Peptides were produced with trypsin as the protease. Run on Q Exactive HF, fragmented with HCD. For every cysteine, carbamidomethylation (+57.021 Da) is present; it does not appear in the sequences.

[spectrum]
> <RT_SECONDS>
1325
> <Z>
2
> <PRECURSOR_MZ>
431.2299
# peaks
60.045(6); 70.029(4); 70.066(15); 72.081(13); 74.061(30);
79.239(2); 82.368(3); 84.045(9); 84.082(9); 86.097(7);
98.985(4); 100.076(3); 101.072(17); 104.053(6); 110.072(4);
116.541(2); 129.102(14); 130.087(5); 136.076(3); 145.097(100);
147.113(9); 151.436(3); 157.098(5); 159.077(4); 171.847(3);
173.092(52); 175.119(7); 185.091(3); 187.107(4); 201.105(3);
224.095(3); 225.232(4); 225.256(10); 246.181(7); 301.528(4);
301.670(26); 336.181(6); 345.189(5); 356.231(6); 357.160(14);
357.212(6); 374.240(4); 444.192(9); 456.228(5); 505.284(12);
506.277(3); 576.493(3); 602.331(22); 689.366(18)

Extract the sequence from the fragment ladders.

With a charge of 2+, the precursor at m/z 431.2299 amounts to 860.445 Da as a neutral molecule.

y series | from C-terminus | start H2O + H+ (19.018):
y1 147.113: +128.095 = K
y2 246.181: +99.068 = V
y3 374.240: +128.059 = Q
y4 505.284: +131.044 = M
y5 602.331: +97.047 = P
y6 689.366: +87.035 = S
Whole peptide (MH+) minus the last y ion: 172.09 = a gap, perhaps A + T

That gives <172.09>SPMQVK; these steps do not settle the rest.

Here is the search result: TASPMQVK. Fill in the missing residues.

The gap of 172.09 is TA, calculated 172.085.
Total: 860.443 Da calculated, 860.445 Da from the precursor.

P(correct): 99%
Peak identities: {"imm S": 60.045, "imm P": 70.066, "imm V": 72.081, "a_1": 74.061, "imm Q-NH3": 84.045, "imm K-NH3": 84.082, "imm Q": 101.072, "imm M": 104.053, "y_1-H2O": 129.102, "y_1-NH3": 130.087, "a_2": 145.097, "y_1": 147.113, "int SP-CO": 157.098, "int AS": 159.077, "b_2": 173.092, "int SP": 185.091, "y_2": 246.181, "y_5++": 301.670, "y_6-H2O++": 336.181, "y_6++": 345.189, "y_3-H2O": 356.231, "int PMQ": 357.160, "y_3-NH3": 357.212, "y_3": 374.240, "int SPMQ": 444.192, "int PMQV": 456.228, "y_4": 505.284, "y_5": 602.331, "y_6": 689.366}